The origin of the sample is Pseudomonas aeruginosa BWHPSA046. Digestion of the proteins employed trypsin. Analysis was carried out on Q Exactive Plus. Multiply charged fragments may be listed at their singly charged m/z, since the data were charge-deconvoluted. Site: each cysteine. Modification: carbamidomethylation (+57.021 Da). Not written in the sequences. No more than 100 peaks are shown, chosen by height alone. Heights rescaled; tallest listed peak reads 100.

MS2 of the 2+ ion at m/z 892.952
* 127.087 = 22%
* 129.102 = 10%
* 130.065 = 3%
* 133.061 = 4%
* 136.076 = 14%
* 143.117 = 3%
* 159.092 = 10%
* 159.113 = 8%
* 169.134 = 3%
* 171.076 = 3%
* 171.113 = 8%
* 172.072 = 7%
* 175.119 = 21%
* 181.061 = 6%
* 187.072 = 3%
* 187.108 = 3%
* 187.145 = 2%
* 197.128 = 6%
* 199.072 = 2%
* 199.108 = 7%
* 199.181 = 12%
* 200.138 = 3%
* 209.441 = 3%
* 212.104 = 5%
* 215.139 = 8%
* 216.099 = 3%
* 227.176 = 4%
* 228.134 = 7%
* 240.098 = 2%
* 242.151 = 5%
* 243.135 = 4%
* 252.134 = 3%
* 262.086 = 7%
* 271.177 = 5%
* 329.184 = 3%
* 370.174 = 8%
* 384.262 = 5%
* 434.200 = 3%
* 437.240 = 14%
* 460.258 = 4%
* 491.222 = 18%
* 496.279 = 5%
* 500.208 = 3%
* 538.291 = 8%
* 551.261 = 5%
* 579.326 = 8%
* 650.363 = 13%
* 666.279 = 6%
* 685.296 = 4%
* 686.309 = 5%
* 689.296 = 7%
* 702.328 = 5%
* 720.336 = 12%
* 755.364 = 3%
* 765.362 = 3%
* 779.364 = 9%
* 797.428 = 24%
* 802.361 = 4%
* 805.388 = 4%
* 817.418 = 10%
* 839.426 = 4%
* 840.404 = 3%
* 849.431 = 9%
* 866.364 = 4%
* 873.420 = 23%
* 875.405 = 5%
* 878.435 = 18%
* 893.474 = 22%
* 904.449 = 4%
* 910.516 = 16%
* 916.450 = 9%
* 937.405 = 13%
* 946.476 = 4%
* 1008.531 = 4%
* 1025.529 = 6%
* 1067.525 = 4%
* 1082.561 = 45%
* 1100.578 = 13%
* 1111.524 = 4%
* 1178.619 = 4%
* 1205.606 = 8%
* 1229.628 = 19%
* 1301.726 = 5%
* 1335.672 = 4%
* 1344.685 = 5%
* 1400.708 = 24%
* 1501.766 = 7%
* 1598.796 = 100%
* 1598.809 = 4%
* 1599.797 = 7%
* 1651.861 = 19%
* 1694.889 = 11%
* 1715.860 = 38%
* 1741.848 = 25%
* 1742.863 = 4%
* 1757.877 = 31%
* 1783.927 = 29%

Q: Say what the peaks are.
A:
imm(Y): 136.08
a2+: 159.11
y1+: 175.12
b2+: 187.11
internal PTGN: 370.17
y5+: 579.33
y6+: 650.36
b7-NH3+: 686.31
y7+: 797.43
y16++: 849.43
b9+: 875.41
y8+: 910.52
y9-NH3+: 1008.53
y9+: 1025.53
y10+: 1082.56
y11+: 1229.63
y13+: 1400.71
y14+: 1501.77
y15+: 1598.80
y15+ isotope: 1599.80

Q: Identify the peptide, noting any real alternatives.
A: SVPTGNFGDIFAGYLAR
Confidence: 99%
Other contenders: n/a

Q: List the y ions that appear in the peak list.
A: y1, y5, y6, y7, y8, y9, y10, y11, y13, y14, y15 and y16.

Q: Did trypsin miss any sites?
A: Count: 0.

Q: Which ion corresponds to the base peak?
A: The annotation at m/z 1598.796 is y15+, which stands for the last 15 residues (PTGNFGDIFAGYLAR), charge 1+.

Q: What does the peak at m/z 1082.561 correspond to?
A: mz=1082.561; ion=y10+; description=the last 10 residues (GDIFAGYLAR), charge 1+